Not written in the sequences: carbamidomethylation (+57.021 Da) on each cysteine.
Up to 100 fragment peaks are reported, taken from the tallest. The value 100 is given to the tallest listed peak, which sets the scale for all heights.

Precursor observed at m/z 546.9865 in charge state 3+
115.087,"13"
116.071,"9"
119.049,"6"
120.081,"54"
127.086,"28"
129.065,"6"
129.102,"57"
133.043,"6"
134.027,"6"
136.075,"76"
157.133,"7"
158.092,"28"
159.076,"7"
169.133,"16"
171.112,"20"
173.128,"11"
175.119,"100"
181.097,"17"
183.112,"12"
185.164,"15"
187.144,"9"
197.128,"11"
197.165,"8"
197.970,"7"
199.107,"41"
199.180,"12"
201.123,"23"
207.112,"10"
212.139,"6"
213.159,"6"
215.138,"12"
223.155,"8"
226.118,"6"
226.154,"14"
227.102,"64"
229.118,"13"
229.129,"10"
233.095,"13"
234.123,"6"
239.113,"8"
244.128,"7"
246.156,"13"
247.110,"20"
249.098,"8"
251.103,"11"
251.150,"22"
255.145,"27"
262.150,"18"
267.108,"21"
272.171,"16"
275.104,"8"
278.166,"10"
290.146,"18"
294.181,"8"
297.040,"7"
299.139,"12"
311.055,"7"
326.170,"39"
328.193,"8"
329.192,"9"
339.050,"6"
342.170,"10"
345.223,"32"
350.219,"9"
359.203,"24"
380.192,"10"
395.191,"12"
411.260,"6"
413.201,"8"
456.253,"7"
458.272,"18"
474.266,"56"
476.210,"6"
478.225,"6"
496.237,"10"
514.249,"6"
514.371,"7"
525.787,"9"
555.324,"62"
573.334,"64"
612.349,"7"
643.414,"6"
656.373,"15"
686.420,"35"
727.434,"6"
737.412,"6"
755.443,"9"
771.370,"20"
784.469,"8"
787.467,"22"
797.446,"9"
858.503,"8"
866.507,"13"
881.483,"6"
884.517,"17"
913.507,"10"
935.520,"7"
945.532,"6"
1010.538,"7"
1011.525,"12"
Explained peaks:
m/z 175.119: y1
m/z 573.334: y5
m/z 555.324: y5-H2O
m/z 474.266: y4
m/z 326.170: PQ(+0.98)V internal
m/z 686.420: y6
m/z 345.223: y3
m/z 158.092: y1-NH3
m/z 787.467: y7
m/z 884.517: y8
m/z 866.507: y8-H2O
m/z 246.156: y2
m/z 278.166: y5-H2O++
m/z 229.129: y2-NH3
m/z 413.201: PQ(+0.98)VS internal
m/z 328.193: y3-NH3
m/z 935.520: b9-H2O
m/z 456.253: y4-H2O
m/z 514.249: PQ(+0.98)VST internal
m/z 737.412: b7-H2O
m/z 411.260: PTLV internal
Proposed sequence: KLPQ(+0.98)VSTPTLVEVAR
Estimated confidence: 0.90
Other candidates: none found
Calculated mass: 1637.9352 Da
Intensity explained: 33%
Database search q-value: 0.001
Taxon: Vicugna pacos
Precursor neutral mass: 1637.938 Da
Order taken from the database: K1-T7

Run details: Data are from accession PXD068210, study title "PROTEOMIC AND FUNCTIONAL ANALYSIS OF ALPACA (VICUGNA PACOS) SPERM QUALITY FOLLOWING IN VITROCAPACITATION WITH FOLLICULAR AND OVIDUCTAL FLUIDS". In terms of species, the sample is from Vicugna pacos. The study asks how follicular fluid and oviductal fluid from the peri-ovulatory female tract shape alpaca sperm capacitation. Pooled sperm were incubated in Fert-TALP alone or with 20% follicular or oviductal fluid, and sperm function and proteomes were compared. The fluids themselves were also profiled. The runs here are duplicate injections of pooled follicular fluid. Fluids centrifuged and filtered; 20 µg protein run into 10% SDS-PAGE, Coomassie stained, lane excised, reduced, alkylated, trypsin in-gel digested, Zip-Tip C18 desalted; nanoLC (EASY-nLC 1000) on Q Exactive, data-dependent MS/MS. Sample details: material: follicular fluid; time: preovulatory (7-9 mm follicles). Protease for the digest: trypsin. Tandem mass spectra were obtained on Q Exactive by means of HCD fragmentation.